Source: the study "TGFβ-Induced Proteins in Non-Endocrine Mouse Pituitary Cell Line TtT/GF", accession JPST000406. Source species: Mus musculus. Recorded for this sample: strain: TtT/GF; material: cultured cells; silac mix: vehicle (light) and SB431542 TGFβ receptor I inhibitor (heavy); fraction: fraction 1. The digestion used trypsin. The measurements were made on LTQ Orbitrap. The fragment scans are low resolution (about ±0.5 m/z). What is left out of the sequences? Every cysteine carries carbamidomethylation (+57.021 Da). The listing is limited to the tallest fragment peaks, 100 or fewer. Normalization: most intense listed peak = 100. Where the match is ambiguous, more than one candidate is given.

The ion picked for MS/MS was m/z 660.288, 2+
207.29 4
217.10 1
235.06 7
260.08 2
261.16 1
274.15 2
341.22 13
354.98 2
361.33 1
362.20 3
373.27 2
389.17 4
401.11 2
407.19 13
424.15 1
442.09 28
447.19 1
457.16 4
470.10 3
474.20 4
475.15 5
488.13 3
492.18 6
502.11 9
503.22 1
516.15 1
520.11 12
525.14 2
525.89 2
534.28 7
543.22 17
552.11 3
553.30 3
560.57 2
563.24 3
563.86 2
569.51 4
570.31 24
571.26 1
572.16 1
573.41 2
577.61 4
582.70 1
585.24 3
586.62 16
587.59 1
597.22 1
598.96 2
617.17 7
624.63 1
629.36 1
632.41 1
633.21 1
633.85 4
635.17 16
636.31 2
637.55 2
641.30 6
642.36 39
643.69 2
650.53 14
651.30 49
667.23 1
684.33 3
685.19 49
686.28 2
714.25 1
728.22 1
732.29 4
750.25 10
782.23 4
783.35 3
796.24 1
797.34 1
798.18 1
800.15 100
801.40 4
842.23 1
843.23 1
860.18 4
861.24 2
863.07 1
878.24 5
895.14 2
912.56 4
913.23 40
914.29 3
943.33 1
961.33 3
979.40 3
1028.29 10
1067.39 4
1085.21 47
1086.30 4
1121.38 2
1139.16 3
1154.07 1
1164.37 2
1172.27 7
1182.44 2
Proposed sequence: FSGDLDDQTCR[Label:13C(6)] - almost certain
Explained intensity: 74% | Protein: Lupus La protein homolog (Ssb, P32067) | Protein's organism: Mus musculus | Order not shown by the fragments: C10-R11
Assigned peaks: y2 (341.22), y3 (442.09), y4 (570.31), y5 (685.19), y6 (800.15), y7 (913.23), y7++ (457.16), y8 (1028.29), y9 (1085.21), y9++ (543.22), y10 (1172.27), y10++ (586.62), b2 (235.06), b4 (407.19), b5 (520.11), b6 (635.17), b7 (750.25), b8 (878.24), b9 (979.40), y4-H2O (552.11), y6-H2O (782.23), y9-H2O (1067.39), b3-H2O (274.15), b4-H2O (389.17), b5-H2O (502.11), b6-H2O (617.17), b7-H2O (732.29), b8-H2O (860.18), b9-H2O (961.33), a5 (492.18), parent-H2O++ (651.30), b5-H2O isotope (503.22), y4 isotope (571.26), b6 isotope (636.31), y5 isotope (686.28), y7 isotope (914.29), y9 isotope (1086.30)